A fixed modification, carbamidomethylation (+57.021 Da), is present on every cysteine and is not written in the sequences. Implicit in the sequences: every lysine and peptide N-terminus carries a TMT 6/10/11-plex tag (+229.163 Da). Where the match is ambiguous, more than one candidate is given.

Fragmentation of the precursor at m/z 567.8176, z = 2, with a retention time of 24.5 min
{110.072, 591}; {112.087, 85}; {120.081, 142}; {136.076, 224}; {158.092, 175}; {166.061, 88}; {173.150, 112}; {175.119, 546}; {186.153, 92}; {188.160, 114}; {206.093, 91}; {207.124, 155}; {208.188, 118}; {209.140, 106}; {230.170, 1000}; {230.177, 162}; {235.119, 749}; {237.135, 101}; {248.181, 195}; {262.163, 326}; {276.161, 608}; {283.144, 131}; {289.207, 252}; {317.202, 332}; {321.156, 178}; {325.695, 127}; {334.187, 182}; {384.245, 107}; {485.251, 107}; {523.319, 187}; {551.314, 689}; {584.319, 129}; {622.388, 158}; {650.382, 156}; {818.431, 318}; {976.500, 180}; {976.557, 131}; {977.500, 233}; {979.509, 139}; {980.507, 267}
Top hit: SPHVFYR
Conf.: 0.95
Modified residues: only the fixed ones; Calculated monoisotopic mass: 1133.6185 Da; Explained intensity: 68%; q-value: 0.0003; From protein: Ubiquitin carboxyl-terminal hydrolase 9X (USP9X, Q93008); Organism: Homo sapiens; Observed mass: 1133.621 Da
Peak identities:
{110.072, 591} "H immonium"; {112.087, 85} "R-17 immonium"; {120.081, 142} "F immonium"; {136.076, 224} "Y immonium"; {158.092, 175} "y1-17"; {166.061, 88} "unknown"; {173.150, 112} "unknown"; {175.119, 546} "y1"; {186.153, 92} "unknown"; {188.160, 114} "unknown"; {206.093, 91} "unknown"; {207.124, 155} "int(PH-28)"; {208.188, 118} "unknown"; {209.140, 106} "int(HV-28)"; {230.170, 1000} "tag ion"; {230.177, 162} "unknown"; {235.119, 749} "int(PH)"; {237.135, 101} "int(HV)"; {248.181, 195} "unknown"; {262.163, 326} "unknown"; {276.161, 608} "unknown"; {283.144, 131} "unknown"; {289.207, 252} "a1"; {317.202, 332} "b1"; {321.156, 178} "y2-17"; {325.695, 127} "b4^2"; {334.187, 182} "int(PHV)"; {384.245, 107} "unknown"; {485.251, 107} "y3"; {523.319, 187} "a3"; {551.314, 689} "b3"; {584.319, 129} "y4"; {622.388, 158} "a4"; {650.382, 156} "b4"; {818.431, 318} "y6"; {976.500, 180} "unknown"; {976.557, 131} "unknown"; {977.500, 233} "unknown"; {979.509, 139} "unknown"; {980.507, 267} "unknown"

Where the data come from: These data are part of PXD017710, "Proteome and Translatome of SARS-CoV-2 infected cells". The sample analysed here came from Homo sapiens. Recorded for this sample: run type: fraction series; material: cells; fraction: 8. The enzyme used for digestion was trypsin. MS/MS on Q Exactive HF, fragmentation by HCD.